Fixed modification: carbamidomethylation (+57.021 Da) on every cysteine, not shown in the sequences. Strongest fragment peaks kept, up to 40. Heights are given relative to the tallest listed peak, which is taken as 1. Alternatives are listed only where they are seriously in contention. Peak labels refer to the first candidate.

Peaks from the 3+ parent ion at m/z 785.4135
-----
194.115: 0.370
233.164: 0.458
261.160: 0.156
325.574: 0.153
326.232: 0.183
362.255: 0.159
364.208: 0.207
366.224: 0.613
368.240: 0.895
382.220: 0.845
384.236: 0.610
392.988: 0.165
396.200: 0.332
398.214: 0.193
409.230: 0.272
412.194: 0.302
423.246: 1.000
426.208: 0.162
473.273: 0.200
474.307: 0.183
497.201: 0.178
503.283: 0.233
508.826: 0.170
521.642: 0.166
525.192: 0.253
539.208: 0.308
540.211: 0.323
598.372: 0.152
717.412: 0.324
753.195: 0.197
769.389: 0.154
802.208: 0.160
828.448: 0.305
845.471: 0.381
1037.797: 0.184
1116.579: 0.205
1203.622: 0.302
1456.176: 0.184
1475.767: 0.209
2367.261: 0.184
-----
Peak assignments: 503.283 y5, 717.412 y7 +TI, 845.471 y8 +Q, 423.246 y8 2+, 1116.579 y11 +DGV, 1203.622 y12 +S, 261.160 b2 +IF, 828.448 y8-NH3, 233.164 a2
Assignment: IFAGIYDVSAISDGVQTIADAVK at M+1
ID confidence: strong, 90%
Close rivals: none in contention
Modified residues: none
Calculated mass: 2352.2213 Da
Protein's organism: Candida parapsilosis
Measured neutral mass: 2353.219 Da (M+1 peak)
Residues the ladder does not order: I1-F2, A3-I11, D13-V15, T17-I18, A19-K23

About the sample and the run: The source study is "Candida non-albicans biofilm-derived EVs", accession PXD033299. Material from Lodderomyces parapsilosis CDC317 was analysed. Conditions of this sample: strain: CDC 317 (ATCC MYA-4646); material: biofilm-derived extracellular vesicles; medium: RPMI 1640; time: 48 h biofilm; setting: biofilm in roller bottles, 37 °C. Proteolysis was carried out with trypsin. Recorded on Q Exactive.